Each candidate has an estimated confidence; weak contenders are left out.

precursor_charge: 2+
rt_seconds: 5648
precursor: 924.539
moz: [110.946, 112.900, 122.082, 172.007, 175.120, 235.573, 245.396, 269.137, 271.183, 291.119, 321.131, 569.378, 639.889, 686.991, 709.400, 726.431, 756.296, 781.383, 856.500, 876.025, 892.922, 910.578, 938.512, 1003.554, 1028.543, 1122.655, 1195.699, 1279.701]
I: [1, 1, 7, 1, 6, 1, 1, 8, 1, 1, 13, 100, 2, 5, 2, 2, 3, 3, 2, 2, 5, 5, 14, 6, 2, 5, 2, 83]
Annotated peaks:
m/z 175.120: y1 +R
m/z 569.378: y5
m/z 910.578: y8 +ILD
m/z 1122.655: y10 +PD
m/z 639.889: y11++ +R
m/z 726.431: b7
m/z 938.512: b9 +PD
m/z 1279.701: b12 +ILD
m/z 271.183: y2-NH3
m/z 709.400: b7-NH3
Assignment: VIAATNRPDILDPALLR, good
Modified residues: none
Calculated mass: 1847.0629 Da
Explained intensity: 78%
Cleavages seen: 5 of 16
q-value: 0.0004
Precursor neutral mass: 1847.063 Da
Residues whose order the peaks leave open: V1-N6, P8-D9, I10-D12, P13-L16

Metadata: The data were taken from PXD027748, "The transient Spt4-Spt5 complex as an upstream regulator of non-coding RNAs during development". Organism(s): Paramecium tetraurelia. Anti-FLAG M2 agarose immunoprecipitation from whole-cell lysates, glycine or 3xFLAG peptide elution; TCEP reduction, MMTS blocking, trypsin digestion; nanoACQUITY RP-18 nano-LC, 160 min ACN gradient, Q Exactive data-dependent MS/MS. Sample conditions: material: whole-cell extract; time: beginning of sexual cycle (meiosis); medium: WGP medium, then starved; extract: anti-FLAG immunoprecipitate. Protease: trypsin. Data were collected on Q Exactive.